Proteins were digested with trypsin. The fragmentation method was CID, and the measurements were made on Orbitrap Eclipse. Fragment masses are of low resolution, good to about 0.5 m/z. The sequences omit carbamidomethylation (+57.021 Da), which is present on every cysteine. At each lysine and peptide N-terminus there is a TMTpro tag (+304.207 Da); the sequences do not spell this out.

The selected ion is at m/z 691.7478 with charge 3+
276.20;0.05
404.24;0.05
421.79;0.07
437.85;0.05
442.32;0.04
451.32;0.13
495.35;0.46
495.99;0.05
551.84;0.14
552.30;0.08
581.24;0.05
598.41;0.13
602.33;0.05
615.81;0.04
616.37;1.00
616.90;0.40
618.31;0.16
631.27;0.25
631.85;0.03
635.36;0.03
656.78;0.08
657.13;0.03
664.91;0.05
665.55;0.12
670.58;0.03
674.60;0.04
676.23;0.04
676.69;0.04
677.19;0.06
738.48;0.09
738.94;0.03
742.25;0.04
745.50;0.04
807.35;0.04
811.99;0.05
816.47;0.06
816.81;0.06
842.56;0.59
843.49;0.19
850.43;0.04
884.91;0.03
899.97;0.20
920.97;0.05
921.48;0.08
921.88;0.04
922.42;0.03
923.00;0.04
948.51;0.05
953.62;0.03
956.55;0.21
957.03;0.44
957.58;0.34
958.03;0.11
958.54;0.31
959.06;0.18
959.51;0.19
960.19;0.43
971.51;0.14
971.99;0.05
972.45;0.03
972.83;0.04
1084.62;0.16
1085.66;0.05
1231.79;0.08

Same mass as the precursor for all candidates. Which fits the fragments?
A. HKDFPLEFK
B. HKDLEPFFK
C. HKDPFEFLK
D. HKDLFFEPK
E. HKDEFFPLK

(B)
b and y ions matched: 10 for A, 17 for B, 8 for C, 10 for D and 7 for E.

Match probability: 99%
Matched peaks:
b5 2+	616.37
y4	842.56
b3 2+	495.35
y4 iso1	843.49
y6	1084.62
y5	971.51
b4 2+	551.84
y2	598.41
y1	451.32
b7 2+	738.48
b5	1231.79
y4 2+	421.79
y8 2+	816.47
b6 2+	664.91
b8 2+	811.99
b1	442.32
y3	745.50